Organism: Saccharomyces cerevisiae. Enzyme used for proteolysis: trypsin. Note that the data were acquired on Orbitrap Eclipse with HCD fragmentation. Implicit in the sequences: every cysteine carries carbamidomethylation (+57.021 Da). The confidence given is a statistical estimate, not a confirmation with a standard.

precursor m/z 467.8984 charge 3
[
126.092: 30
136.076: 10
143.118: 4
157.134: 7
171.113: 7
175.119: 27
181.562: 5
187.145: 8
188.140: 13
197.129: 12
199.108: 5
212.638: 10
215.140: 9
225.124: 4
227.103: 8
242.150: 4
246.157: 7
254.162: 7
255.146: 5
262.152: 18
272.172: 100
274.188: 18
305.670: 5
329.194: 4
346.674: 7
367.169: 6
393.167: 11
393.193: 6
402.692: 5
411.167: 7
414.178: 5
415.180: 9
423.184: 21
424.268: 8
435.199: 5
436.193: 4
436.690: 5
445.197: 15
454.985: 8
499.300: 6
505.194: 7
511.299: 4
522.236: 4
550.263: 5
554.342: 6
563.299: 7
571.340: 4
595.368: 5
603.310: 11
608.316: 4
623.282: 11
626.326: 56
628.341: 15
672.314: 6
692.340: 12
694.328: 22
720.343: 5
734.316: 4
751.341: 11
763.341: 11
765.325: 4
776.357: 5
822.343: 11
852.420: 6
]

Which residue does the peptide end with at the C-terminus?
The residue is arginine (R).

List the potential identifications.
RPK[Acetyl]SDPEYDPR
How sure: 98%
Other contenders: none close

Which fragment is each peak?
K(ac)-NH3 immonium at 126.092, Y immonium at 136.076, K(ac) immonium at 143.118, y1 at 175.119, b3++ at 212.638, b2 at 254.162, y2-NH3 at 255.146, y2 at 272.172, b3 at 424.268, DPEY internal at 505.194, b4 at 511.299, y4 at 550.263, b5-H2O at 608.316, b5 at 626.326, y6 at 776.357, b7 at 852.420

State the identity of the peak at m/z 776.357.
m/z 776.357 is identified as y6, representing the last 6 residues (PEYDPR), charge 1+.

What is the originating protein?
DNA mismatch repair protein MSH6 (MSH6, Q03834), residues 289 to 299.